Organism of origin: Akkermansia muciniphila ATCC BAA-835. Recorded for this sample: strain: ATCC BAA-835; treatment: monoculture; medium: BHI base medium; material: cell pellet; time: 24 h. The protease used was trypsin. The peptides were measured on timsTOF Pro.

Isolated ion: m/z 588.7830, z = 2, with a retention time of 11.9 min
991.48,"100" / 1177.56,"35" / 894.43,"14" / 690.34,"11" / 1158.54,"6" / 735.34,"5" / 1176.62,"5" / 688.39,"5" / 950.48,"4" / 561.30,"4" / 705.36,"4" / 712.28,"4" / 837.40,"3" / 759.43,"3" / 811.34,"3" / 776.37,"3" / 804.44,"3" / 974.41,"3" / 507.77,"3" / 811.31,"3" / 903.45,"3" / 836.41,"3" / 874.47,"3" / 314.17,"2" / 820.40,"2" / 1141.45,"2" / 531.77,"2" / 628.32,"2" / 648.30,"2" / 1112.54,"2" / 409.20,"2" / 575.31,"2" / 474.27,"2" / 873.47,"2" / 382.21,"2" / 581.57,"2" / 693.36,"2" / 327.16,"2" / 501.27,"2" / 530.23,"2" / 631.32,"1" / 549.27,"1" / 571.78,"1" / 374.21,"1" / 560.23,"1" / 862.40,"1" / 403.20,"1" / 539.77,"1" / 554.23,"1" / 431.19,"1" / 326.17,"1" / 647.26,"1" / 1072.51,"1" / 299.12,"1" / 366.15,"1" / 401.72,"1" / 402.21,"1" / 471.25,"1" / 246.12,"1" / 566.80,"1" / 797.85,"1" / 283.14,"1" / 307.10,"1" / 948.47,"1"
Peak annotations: 561.30 y5, 690.34 y6 +E, 837.40 y7 +F, 894.43 y8 +G, 991.48 y9 +P, 531.77 y10²⁺ +A, 283.14 b3 +NAP, 431.19 internal PGFE, 560.23 internal PGFEE, 647.26 internal PGFEES
Proposed peptide: NAPGFEESVAR
Probability: 98%
Could also be: none close
PTMs: none; Bond coverage: 6 of 10; Protein: Exodeoxyribonuclease 7 small subunit (xseB, B2UMV0); Organism: Akkermansia muciniphila; Order taken from the database: E7-R11